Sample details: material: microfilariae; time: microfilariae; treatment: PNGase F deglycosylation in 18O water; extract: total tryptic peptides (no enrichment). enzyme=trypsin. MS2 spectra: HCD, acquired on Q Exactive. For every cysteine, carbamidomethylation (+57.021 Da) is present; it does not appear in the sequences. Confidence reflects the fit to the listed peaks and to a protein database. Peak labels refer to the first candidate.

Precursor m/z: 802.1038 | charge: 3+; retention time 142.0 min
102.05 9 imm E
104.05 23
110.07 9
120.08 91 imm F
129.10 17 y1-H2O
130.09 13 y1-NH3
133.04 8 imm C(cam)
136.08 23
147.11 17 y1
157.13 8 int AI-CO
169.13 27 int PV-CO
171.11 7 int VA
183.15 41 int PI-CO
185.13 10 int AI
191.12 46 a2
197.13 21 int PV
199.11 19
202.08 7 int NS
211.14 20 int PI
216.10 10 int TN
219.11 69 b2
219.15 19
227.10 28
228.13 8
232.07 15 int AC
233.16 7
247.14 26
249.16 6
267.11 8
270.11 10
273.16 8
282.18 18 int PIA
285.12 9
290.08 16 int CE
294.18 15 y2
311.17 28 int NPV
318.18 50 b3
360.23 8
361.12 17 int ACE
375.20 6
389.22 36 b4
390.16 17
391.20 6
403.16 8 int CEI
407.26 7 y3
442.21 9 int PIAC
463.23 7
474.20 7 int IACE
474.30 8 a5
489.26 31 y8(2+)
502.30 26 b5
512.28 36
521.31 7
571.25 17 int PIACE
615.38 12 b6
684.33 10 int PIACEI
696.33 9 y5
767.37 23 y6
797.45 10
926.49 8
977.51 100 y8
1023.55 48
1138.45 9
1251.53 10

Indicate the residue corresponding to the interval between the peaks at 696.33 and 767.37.
The two peaks differ by 71.04; this matches alanine (A), residue mass 71.04.

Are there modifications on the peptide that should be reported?
No, none.

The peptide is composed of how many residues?
Its length is 22 residues.

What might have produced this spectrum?
#1 AFVAIITNPVNSTVPIACEIFK: confident
Probably co-isolated: VFIMENCDELMPEYLNFIK/3 at m/z 802.38, with 247.14 -> b2, 360.23 -> b3, 521.31 -> y4, 797.45 -> y6, 926.49 -> y7, 1023.55 -> y8, 1138.45 -> b9, 1251.53 -> b10